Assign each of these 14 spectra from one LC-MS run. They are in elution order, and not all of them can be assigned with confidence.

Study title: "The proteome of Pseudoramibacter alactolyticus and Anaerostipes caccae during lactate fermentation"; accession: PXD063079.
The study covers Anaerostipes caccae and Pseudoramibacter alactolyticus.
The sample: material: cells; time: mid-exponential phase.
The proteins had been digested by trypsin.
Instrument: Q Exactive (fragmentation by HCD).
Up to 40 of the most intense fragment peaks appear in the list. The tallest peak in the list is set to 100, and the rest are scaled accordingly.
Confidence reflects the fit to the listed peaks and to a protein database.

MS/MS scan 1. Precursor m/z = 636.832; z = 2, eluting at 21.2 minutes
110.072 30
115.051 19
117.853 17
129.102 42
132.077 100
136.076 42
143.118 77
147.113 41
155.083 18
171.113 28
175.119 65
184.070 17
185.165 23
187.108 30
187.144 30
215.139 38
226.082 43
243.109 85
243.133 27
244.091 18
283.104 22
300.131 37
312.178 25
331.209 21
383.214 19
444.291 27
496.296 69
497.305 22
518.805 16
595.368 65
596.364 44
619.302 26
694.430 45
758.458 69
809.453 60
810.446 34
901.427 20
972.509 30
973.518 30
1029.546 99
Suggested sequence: NQGYDVVLAHR with an M+1 precursor (confidence 99%)
What each peak is: 110.072: H immonium, 136.076: Y immonium, 175.119: y1, 226.082: b2-NH3, 243.109: b2, 283.104: b3-NH3, 300.131: b3, 312.178: y2, 383.214: y3, 496.296: y4, 595.368: y5, 694.430: y6, 809.453: y7, 972.509: y8, 973.518: y8 isotope, 1029.546: y9

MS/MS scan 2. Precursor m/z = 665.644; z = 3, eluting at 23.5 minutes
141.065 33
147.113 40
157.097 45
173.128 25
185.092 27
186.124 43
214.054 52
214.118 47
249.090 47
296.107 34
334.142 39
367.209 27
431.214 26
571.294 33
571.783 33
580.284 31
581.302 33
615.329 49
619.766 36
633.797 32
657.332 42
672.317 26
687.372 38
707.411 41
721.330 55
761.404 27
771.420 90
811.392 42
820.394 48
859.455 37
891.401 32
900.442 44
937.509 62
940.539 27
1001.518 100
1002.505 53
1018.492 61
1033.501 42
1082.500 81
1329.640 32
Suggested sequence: VNC[Carbamidomethyl]YGANDVTEGVAIM[Oxidation]HK with an M+1 precursor (confidence 70%); or VNC[Carbamidomethyl]YGANDVTEGVAIMH[Oxidation]K with an M+1 precursor (confidence 10%); or VNC[Carbamidomethyl]YGAN[Deamidated]DVTEGVAIM[Oxidation]HK (confidence 5%)
What each peak is, taking the likeliest candidate: 147.113: y1, 186.124: a2, 214.118: b2, 367.209: y3-CH4SO, 431.214: y3, 615.329: y5, 771.420: y7, 937.509: y9-CH4SO, 1001.518: y9, 1329.640: y12

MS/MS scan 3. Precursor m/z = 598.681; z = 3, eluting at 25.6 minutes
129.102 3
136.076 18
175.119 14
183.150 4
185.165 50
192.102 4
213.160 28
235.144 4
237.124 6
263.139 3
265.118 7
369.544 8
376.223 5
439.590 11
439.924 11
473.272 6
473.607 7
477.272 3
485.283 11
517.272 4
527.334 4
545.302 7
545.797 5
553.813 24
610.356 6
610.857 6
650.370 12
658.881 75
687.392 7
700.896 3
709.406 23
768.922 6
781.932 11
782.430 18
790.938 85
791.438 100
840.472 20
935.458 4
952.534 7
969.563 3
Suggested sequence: IVYTPLHGTGNLPVRR with an M+1 precursor (confidence 99%)
What each peak is: 136.076: Y immonium, 175.119: y1, 185.165: a2, 213.160: b2, 235.144: internal-VY-CO, 237.124: internal-YT-CO, 263.139: internal-VY, 265.118: internal-YT, 376.223: b3, 473.272: y13+++, 473.607: y13+++ isotope, 477.272: b4, 485.283: y9++, 545.302: y10-NH3++, 553.813: y10++, 610.356: y11++, 610.857: y11++ isotope, 650.370: y12-NH3++, 658.881: y12++, 700.896: y13-NH3++, 709.406: y13++, 781.932: y14-H2O++, 782.430: y14-NH3++, 790.938: y14++, 791.438: y14++ isotope, 840.472: y15++, 952.534: y9-NH3, 969.563: y9

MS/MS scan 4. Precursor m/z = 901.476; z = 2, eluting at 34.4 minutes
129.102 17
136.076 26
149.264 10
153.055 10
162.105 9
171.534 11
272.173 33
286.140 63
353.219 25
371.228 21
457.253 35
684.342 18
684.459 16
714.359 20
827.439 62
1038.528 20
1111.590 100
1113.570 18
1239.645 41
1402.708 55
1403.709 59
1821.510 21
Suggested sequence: LDGIYQGNIIQEGQPR with an M+1 precursor (confidence 90%)
What each peak is: 136.076: Y immonium, 272.173: y2, 286.140: b3, 457.253: y4, 714.359: y6, 827.439: y7, 1111.590: y10, 1239.645: y11, 1402.708: y12, 1403.709: y12 isotope

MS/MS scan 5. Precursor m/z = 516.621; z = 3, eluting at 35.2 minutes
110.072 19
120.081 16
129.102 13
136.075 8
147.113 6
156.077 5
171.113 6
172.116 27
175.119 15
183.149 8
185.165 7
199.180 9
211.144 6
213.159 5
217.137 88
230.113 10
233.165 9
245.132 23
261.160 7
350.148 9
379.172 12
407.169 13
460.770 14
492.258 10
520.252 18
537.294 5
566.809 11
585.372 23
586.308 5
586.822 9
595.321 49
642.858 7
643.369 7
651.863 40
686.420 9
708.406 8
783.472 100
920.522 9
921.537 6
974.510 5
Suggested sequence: MLIGPDHPTPISIR with an M+1 precursor (confidence 99%)
What each peak is: 110.072: H immonium, 171.113: internal-IG, 175.119: y1, 183.149: internal-PI-CO, 211.144: internal-PI, 217.137: a2, 245.132: b2, 350.148: internal-PDH, 407.169: internal-GPDH, 460.770: y8++, 566.809: y10++, 585.372: y5, 595.321: y11++, 642.858: y12-H2O++, 651.863: y12++, 686.420: y6, 708.406: y13++, 783.472: y7

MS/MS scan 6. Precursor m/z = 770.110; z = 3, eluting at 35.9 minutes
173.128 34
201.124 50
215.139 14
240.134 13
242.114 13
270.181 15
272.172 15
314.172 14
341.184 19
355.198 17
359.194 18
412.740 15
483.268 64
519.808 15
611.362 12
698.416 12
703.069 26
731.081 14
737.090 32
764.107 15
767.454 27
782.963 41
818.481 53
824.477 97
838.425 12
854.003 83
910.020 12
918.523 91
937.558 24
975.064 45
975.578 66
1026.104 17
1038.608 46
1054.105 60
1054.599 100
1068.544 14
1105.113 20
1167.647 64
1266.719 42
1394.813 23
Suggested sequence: VTGTLEAAGLKVETIGGVKPNPR with an M+1 precursor (confidence 99%)
What each peak is: 173.128: a2, 201.124: b2, 215.139: internal-TL, 240.134: b3-H2O, 272.172: y2, 314.172: internal-LEA, 341.184: b4-H2O, 359.194: b4, 412.740: y8++, 483.268: y4, 519.808: y10++, 611.362: y5, 703.069: y21+++, 767.454: y7, 782.963: y15++, 818.481: y16++, 824.477: y8, 854.003: y17++, 918.523: y18++, 937.558: y9, 975.064: y19++, 1038.608: y10, 1054.105: y21++, 1054.599: y21++ isotope, 1167.647: y11, 1266.719: y12, 1394.813: y13

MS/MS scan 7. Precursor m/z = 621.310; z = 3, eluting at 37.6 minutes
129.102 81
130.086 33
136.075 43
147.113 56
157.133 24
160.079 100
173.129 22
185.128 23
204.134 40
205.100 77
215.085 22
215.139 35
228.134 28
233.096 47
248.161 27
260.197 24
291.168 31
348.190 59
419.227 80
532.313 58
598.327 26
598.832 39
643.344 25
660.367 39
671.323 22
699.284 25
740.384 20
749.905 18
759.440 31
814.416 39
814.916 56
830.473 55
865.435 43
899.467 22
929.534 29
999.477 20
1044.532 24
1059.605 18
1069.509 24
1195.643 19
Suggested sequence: MTMETAHEVAVQIAGSGK with an M+2 precursor (confidence 99%)
What each peak is: 129.102: y1-H2O, 130.086: y1-NH3, 147.113: y1, 157.133: internal-IA-CO, 185.128: internal-IA, 204.134: y2, 205.100: a2, 215.085: b2-H2O, 228.134: internal-VQ, 233.096: b2, 291.168: y3, 348.190: y4, 419.227: y5, 532.313: y6, 598.327: y12++, 598.832: y12++ isotope, 643.344: y7-NH3, 660.367: y7, 740.384: y15-NH3++, 759.440: y8, 814.416: y16++, 814.916: y16++ isotope, 830.473: y9, 929.534: y10, 1195.643: y12

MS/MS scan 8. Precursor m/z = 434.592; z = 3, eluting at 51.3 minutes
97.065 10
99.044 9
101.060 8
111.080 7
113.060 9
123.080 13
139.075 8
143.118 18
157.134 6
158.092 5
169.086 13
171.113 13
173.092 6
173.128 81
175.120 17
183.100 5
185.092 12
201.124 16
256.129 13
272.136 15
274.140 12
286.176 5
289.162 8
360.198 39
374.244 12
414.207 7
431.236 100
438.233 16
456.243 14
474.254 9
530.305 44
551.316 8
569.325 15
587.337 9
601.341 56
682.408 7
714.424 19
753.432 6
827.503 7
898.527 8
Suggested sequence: SLTTALLAVAANR with an M+1 precursor (confidence 99%)
What each peak is: 143.118: internal-AV-CO, 158.092: y1-NH3, 171.113: internal-AV, 173.092: internal-TA, 173.128: a2, 175.120: y1, 201.124: b2, 256.129: internal-TTA-H2O, 272.136: y2-NH3, 274.140: internal-TTA, 286.176: internal-TAL, 289.162: y2, 360.198: y3, 414.207: y4-NH3, 431.236: y4, 456.243: b5-H2O, 474.254: b5, 530.305: y5, 569.325: b6-H2O, 587.337: b6, 601.341: y6, 682.408: b7-H2O, 714.424: y7, 827.503: y8

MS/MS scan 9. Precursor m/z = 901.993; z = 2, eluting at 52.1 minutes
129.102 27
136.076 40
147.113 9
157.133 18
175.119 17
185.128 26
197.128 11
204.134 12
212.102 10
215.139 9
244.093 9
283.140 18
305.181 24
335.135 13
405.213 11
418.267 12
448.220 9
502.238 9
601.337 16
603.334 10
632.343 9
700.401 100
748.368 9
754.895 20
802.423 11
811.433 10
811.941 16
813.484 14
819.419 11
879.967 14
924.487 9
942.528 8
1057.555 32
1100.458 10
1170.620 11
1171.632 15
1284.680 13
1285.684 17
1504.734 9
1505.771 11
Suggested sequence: IAIGYNLDEIPNAITGK with an M+1 precursor (confidence 99%)
What each peak is: 129.102: y1-H2O, 136.076: Y immonium, 147.113: y1, 157.133: a2, 185.128: b2, 197.128: internal-IT-H2O, 204.134: y2, 212.102: internal-PN, 215.139: internal-IT, 283.140: internal-PNA, 305.181: y3, 335.135: internal-GYN, 405.213: internal-AIGY, 418.267: y4, 448.220: internal-IGYN, 632.343: b6, 700.401: y7, 813.484: y8, 942.528: y9, 1057.555: y10, 1284.680: y12, 1285.684: y12 isotope

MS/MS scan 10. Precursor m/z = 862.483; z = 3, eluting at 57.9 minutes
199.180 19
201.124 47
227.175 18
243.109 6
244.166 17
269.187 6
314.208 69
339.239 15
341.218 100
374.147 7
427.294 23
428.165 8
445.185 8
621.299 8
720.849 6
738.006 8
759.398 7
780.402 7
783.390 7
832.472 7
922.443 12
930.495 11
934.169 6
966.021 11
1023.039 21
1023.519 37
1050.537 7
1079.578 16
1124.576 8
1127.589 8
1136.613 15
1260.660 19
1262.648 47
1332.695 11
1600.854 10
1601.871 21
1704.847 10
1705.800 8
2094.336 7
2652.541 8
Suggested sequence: SLLLINAGMAPLKPYFTGQEVPPK with an M+1 precursor (confidence 90%)
What each peak is: 199.180: internal-LL-CO, 201.124: b2, 227.175: internal-LL, 243.109: internal-NAG, 244.166: y2, 314.208: b3, 339.239: internal-PLK, 341.218: y3, 427.294: b4, 930.495: y17++, 966.021: y18++, 1023.039: y19++, 1079.578: y20++, 1127.589: y21-NH3++, 1262.648: y11, 1600.854: y14, 1601.871: y14 isotope

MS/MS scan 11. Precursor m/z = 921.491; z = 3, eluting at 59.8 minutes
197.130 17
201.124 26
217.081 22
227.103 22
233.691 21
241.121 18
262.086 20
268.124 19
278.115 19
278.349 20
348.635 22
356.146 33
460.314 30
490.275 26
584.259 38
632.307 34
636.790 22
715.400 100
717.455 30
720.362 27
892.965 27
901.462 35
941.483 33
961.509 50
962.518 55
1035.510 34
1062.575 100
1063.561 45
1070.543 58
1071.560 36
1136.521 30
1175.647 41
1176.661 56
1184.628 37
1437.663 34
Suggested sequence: KTGITDVPEEIDSSLLTDEASVSLLK with an M+2 precursor (confidence 90%)
What each peak is: 356.146: internal-PEE, 460.314: y4, 584.259: internal-PEEID, 715.400: b7, 717.455: y7, 901.462: y17-H2O++, 941.483: b9, 961.509: y9, 962.518: y9 isotope, 1062.575: y10, 1070.543: b10, 1175.647: y11

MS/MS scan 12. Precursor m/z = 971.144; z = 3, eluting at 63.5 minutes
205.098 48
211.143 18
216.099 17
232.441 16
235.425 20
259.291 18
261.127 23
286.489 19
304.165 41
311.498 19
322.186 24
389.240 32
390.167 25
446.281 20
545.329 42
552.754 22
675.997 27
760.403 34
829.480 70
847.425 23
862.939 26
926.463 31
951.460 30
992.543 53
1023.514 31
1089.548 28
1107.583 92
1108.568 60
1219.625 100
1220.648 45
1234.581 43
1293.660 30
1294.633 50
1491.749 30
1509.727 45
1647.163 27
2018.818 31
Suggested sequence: GFVYSGSEIYGGLANTWDYGNLGVELK with an M+2 precursor (confidence 50%); or GFVYSGSEIYGGLAN[Deamidated]TWDYGNLGVELK with an M+1 precursor (confidence 35%)
The extra dalton could be deamidation or an isotope peak.
What each peak is, taking the likeliest candidate: 205.098: b2, 304.165: b3, 389.240: y3, 545.329: y5, 829.480: y8, 951.460: y26+++, 992.543: y9, 1089.548: y10-H2O, 1107.583: y10, 1293.660: y11, 1294.633: y24-H2O++

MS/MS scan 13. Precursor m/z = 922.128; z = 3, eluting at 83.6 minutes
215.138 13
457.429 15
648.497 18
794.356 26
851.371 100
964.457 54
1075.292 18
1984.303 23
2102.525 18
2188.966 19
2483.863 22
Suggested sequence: GVGSPENFKILEDLAEVLGGEVSC[Carbamidomethyl]SR with an M+2 precursor (confidence 35%); or GVGSPEN[Deamidated]FKILEDLAEVLGGEVSC[Carbamidomethyl]SR with an M+1 precursor (confidence 25%)
The extra dalton could be deamidation or an isotope peak.
What each peak is, taking the likeliest candidate: 794.356: y7, 851.371: y8, 964.457: y9

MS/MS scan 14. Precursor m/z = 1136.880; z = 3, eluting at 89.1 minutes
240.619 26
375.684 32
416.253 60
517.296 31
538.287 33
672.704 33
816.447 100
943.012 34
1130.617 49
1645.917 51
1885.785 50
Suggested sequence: EFAPEEM[Oxidation]SEEQINSEIDAVLAELGIETPTAK with an M+2 precursor (confidence 50%); or EFAP[Oxidation]EEMSEEQINSEIDAVLAELGIETPTAK with an M+2 precursor (confidence 5%)
The fragments leave the site open.
What each peak is, taking the likeliest candidate: 416.253: y4, 517.296: y5, 816.447: y8